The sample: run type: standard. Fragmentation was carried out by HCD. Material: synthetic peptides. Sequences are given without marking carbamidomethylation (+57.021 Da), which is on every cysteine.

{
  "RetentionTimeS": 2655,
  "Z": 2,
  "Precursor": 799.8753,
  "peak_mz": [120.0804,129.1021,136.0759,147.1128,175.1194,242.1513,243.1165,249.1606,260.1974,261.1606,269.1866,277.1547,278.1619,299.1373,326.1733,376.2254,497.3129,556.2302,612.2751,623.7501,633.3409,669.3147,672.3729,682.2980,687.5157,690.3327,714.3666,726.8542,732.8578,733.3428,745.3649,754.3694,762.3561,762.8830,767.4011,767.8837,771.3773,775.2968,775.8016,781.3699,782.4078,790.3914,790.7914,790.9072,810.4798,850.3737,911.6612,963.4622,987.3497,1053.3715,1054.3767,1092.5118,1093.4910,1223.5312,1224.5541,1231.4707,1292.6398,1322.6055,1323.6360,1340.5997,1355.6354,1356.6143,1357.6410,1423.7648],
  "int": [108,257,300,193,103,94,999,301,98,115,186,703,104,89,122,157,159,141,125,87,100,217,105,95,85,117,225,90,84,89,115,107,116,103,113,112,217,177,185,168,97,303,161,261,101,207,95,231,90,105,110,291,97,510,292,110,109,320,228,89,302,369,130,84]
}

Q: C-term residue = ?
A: Lysine (K)

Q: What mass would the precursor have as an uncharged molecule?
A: That works out to 1597.736 Da: (m/z − 1.00728) × 2.

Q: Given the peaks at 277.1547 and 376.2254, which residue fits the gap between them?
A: Here the gap is 99.0707, a match for valine (V) with its residue mass of 99.0684.

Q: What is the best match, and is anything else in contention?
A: YLVMELCEDGELK (0.99)

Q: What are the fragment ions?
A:
147.11	y1
260.20	y2
690.33	y6
850.37	y7
963.46	y8
1223.53	y10
612.28	y10²⁺
1322.61	y11
277.15	b2
376.23	b3
129.10	y1-H2O
249.16	a2
136.08	Imm-Y

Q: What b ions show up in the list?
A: b2 and b3.

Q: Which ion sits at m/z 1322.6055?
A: Peak m/z 1322.6055 -> y11: the last 11 residues (VMELCEDGELK), charge 1+.

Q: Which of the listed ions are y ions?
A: y1, y2, y6, y7, y8, y10 and y11.